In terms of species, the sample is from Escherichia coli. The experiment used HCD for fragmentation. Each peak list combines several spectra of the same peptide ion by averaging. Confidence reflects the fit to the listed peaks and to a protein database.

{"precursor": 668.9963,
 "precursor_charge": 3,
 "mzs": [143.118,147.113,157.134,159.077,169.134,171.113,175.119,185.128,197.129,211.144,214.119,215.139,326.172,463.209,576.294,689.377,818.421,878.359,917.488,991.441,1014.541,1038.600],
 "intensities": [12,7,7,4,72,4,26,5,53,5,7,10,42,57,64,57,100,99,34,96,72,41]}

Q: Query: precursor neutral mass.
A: M = (m/z − 1.00728) × 3 = 2003.967 Da.

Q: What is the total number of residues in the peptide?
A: It contains 16 residues.

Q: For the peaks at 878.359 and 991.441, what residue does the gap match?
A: The gap equals 113.082 and corresponds to leucine or isoleucine (L/I), which has a residue mass of 113.084.

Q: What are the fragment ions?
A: 175.119 is y1; 197.129 is a2; 211.144 is internal-IP; 326.172 is internal-PVE; 463.209 is y3; 576.294 is y4; 689.377 is y5; 818.421 is y6; 878.359 is b7; 917.488 is y7; 991.441 is b8; 1014.541 is y8

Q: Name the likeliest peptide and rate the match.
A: E[-18.0106]LC[+57.0215]QNHNIPVELIQC[+57.0215]R
P(correct): 0.99

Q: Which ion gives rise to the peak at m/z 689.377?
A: Identity of m/z 689.377: y5 - the last 5 residues (LIQCR), charge 1+.

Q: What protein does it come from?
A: PTS system galactitol-specific EIIB component (gatB, P37188), residues 25 to 40.

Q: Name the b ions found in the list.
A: b7 and b8.

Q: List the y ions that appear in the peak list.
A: y1, y3, y4, y5, y6, y7 and y8.